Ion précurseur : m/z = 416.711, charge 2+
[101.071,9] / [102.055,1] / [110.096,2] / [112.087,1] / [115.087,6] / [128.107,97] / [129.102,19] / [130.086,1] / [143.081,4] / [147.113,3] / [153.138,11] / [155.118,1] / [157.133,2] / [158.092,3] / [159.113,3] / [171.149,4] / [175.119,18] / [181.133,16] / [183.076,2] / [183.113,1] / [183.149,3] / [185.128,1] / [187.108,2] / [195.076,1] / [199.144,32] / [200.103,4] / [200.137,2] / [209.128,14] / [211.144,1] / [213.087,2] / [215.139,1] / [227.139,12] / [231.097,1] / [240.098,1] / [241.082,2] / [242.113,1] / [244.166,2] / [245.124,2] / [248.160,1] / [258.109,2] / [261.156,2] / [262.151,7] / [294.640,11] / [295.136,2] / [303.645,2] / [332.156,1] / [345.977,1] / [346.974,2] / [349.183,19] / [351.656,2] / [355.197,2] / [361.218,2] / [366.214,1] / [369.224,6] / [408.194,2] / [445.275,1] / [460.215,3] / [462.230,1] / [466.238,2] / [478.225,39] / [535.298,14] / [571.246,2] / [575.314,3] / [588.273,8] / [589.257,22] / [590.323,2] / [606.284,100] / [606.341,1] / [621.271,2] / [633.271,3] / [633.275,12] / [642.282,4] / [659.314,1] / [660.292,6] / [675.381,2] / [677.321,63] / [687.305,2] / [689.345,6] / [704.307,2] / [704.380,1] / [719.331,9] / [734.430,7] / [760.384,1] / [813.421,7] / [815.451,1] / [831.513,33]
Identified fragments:
606.284  y5
128.107  a1
677.321  y6
478.225  y4
199.144  a2
589.257  y5-NH3
349.183  y3
175.119  y1
209.128  b2-H2O
227.139  b2
294.640  y5-H2O^2
101.071  Imm-Q
588.273  y5-H2O
262.151  y2
660.292  y6-NH3
200.103  int. AQ
460.215  y4-H2O
158.092  y1-NH3
355.197  b3
258.109  int. QE
408.194  prec-NH3^2
295.136  y5-NH3^2
245.124  y2-NH3
303.645  y5^2
332.156  y3-NH3
112.087  Imm-R-NH3
240.098  int. QE-H2O
102.055  Imm-E
659.314  y6-H2O
Leading candidate: (ac)-LAQESSR [85%]
Formula: C33H57N11O14; Theoretical neutral mass: 831.4086 Da; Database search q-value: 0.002; Precursor neutral mass: 831.407 Da; Residues the ladder does not order: none

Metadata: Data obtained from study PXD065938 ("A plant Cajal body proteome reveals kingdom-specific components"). organism=Nicotiana benthamiana. Digestion enzyme: trypsin. Processing: isotope clusters collapsed and converted to charge 1; other peaks left as measured.